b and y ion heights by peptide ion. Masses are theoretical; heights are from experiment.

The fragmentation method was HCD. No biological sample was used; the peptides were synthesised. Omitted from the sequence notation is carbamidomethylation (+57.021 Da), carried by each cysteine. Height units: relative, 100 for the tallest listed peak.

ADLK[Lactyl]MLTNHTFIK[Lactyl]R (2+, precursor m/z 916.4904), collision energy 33
<peaks>
175.12|49 <y1>
187.07|7 <b2>
300.16|18 <b3>
375.24|21 <y2>
488.32|18 <y3>
500.27|36 <b4>
631.31|16 <b5>
635.39|20 <y4>
666.86|19 <y10++>
736.44|34 <y5>
766.92|16 <y11++>
823.46|10 <y12++>
873.49|35 <y6>
987.54|44 <y7>
1088.58|100 <y8>
1201.67|91 <y9>
1332.71|97 <y10>
1532.83|21 <y11>
</peaks>

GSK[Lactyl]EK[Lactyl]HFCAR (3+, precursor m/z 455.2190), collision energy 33
<peaks>
145.06|55 <b2>
173.09|4 <b3++>
175.12|100 <y1>
246.16|49 <y2>
345.18|13 <b3>
406.19|4 <y3>
690.31|34 <y5>
</peaks>

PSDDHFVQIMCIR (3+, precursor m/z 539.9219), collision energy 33
<peaks>
175.12|100 <y1>
185.09|12 <b2>
276.61|11 <b5++>
288.20|12 <y2>
350.14|27 <b6++>
448.23|12 <y3>
552.20|35 <b5>
579.27|35 <y4>
692.36|37 <y5>
699.27|17 <b6>
760.85|12 <y12++>
798.34|16 <b7>
820.42|31 <y6>
919.49|18 <y7>
1066.55|14 <y8>
</peaks>

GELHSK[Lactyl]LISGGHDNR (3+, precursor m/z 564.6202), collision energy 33
<peaks>
175.12|6 <y1>
187.07|9 <b2>
271.13|14 <y4++>
289.16|40 <y2>
299.64|7 <y5++>
300.16|1 <b3>
328.15|11 <y6++>
362.68|9 <b6++>
371.66|24 <y7++>
404.19|11 <y3>
419.23|6 <b7++>
428.21|4 <y8++>
437.21|7 <b4>
484.75|1 <y9++>
519.28|2 <b9++>
524.25|6 <b5>
541.25|4 <y4>
584.81|1 <y10++>
598.27|12 <y5>
628.32|7 <y11++>
644.84|1 <b12++>
655.29|38 <y6>
696.85|11 <y12++>
702.35|3 <b13++>
724.36|32 <b6>
742.32|100 <y7>
753.39|1 <y13++>
759.37|1 <b14++>
837.45|42 <b7>
855.41|22 <y8>
950.53|6 <b8>
968.49|10 <y9>
1151.61|2 <b11>
1168.61|2 <y10>
1255.64|3 <y11>
</peaks>

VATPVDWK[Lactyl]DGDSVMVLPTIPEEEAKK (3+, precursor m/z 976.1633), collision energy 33
<peaks>
147.11|31 <y1>
171.11|23 <b2>
571.31|11 <y10++>
604.33|12 <y5>
830.43|73 <y7>
1044.56|16 <y9>
1141.61|100 <y10>
1254.69|14 <y11>
</peaks>

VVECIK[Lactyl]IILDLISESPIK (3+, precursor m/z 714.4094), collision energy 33
<peaks>
147.11|29 <y1>
199.14|19 <b2>
260.20|18 <y2>
328.19|9 <b3>
357.25|52 <y3>
444.28|44 <y4>
573.32|23 <y5>
660.36|100 <y6>
773.44|75 <y7>
886.52|36 <y8>
1001.55|61 <y9>
1114.64|38 <y10>
1227.72|11 <y11>
1340.80|6 <y12>
</peaks>

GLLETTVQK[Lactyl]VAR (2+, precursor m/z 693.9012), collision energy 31
<peaks>
171.11|49 <b2>
175.12|28 <y1>
246.16|27 <y2>
284.20|45 <b3>
345.22|22 <y3>
386.74|3 <y6++>
413.24|7 <b4>
487.79|1 <y8++>
514.29|6 <b5>
545.34|26 <y4>
608.85|1 <y10++>
615.33|3 <b6>
665.39|2 <y11++>
673.40|55 <y5>
772.47|41 <y6>
842.46|1 <b8>
873.52|61 <y7>
974.56|100 <y8>
1042.58|2 <b9>
1103.61|61 <y9>
1216.69|10 <y10>
</peaks>

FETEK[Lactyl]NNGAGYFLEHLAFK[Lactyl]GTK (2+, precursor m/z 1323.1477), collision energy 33
<peaks>
147.11|61 <y1>
248.16|23 <y2>
277.12|70 <b2>
305.18|67 <y3>
378.17|25 <b3>
505.30|98 <y4>
507.21|27 <b4>
652.37|95 <y5>
723.40|100 <y6>
836.49|75 <y7>
973.55|96 <y8>
1102.59|34 <y9>
1362.74|55 <y11>
1582.83|65 <y13>
1710.89|46 <y15>
</peaks>